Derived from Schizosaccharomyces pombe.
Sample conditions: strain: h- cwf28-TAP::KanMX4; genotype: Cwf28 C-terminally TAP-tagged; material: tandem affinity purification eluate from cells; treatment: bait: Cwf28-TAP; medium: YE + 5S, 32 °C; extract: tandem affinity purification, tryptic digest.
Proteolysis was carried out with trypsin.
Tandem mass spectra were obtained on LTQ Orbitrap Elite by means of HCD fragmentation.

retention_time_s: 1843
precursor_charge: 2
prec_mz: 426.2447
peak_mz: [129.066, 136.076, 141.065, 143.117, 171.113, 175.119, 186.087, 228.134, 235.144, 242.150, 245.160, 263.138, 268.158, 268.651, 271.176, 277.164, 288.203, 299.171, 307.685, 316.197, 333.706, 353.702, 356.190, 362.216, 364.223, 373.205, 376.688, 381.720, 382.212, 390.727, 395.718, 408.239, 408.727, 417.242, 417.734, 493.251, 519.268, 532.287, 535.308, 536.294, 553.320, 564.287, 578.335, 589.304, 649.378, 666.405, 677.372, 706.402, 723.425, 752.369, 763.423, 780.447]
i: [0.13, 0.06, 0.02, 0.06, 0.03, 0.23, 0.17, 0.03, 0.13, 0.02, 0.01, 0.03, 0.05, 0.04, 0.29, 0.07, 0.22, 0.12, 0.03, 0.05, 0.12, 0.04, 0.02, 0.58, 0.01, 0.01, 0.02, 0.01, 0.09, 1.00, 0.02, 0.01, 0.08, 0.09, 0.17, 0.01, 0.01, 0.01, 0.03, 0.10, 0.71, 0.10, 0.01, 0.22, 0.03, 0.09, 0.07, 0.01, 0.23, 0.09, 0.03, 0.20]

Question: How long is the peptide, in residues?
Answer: 8 residues long.

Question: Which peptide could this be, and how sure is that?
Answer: AGGLQHLR
Match confidence: almost certain
Could also be: -

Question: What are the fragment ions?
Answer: b2 = 129.066, internal-GL-CO = 143.117, internal-GL = 171.113, y1 = 175.119, b3 = 186.087, internal-GGL = 228.134, internal-LQ = 242.150, y4-NH3²⁺ = 268.651, y2-NH3 = 271.176, y4²⁺ = 277.164, y2 = 288.203, b4 = 299.171, y5²⁺ = 333.706, y6-NH3²⁺ = 353.702, internal-GGLQ = 356.190, y6²⁺ = 362.216, y7-NH3²⁺ = 382.212, y7²⁺ = 390.727, y3-NH3 = 408.239, prec-H2O²⁺ = 417.242, prec-NH3²⁺ = 417.734, y4-H2O = 535.308, y4-NH3 = 536.294, y4 = 553.320, b6 = 564.287, y5-NH3 = 649.378, y5 = 666.405, b7 = 677.372, y6-NH3 = 706.402, y6 = 723.425, y7-NH3 = 763.423, y7 = 780.447

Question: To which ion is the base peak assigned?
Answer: m/z 390.727 is labelled y7²⁺, which refers to the last 7 residues (GGLQHLR), charge 2+.

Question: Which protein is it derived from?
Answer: Large ribosomal subunit protein uL15A (rpl2802, P36585), residues 35 to 42; the same sequence is also encoded elsewhere (other genes: 1).

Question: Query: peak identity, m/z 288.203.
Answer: m/z 288.203 is identified as y2, representing the last 2 residues (LR), charge 1+.

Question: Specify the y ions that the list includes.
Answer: y1, y2, y4, y5, y6 and y7.